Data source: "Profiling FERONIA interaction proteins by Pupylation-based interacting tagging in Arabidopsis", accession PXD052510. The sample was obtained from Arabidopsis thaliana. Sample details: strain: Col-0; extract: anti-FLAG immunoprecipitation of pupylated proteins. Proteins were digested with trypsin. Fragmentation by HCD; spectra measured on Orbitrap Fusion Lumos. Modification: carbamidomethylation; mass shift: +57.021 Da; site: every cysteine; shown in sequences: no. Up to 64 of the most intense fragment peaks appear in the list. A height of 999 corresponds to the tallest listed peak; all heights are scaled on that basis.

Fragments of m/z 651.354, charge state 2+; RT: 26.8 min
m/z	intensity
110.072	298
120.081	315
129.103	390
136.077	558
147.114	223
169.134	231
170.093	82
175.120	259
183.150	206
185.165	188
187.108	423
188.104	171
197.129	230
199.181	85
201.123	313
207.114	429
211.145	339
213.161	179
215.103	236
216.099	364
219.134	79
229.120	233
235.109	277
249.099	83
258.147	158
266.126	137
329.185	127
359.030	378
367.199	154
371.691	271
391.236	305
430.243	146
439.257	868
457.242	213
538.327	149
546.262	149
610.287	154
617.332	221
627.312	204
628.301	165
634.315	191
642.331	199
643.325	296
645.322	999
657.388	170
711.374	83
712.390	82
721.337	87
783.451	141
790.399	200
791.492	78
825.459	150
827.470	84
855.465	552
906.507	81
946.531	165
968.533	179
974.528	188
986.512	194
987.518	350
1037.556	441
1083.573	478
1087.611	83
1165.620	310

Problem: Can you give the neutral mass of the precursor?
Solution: The value is 1300.693 Da, the product of (m/z − 1.00728) and 2.

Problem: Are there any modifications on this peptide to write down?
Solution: Negative.

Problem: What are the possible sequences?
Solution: STKDNVPLIDVT
Confidence: confident
Runners-up: -

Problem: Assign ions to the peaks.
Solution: 201.123 y2-18, 219.134 y2, 371.691 b7(2+), 439.257 internal PLID, 457.242 internal KDNV, 538.327 internal PLIDV, 546.262 b5, 617.332 a6, 627.312 b6-18, 628.301 b6-17, 645.322 b6, 657.388 y6, 827.470 a8, 855.465 b8, 968.533 b9, 1083.573 b10, 1165.620 b11-17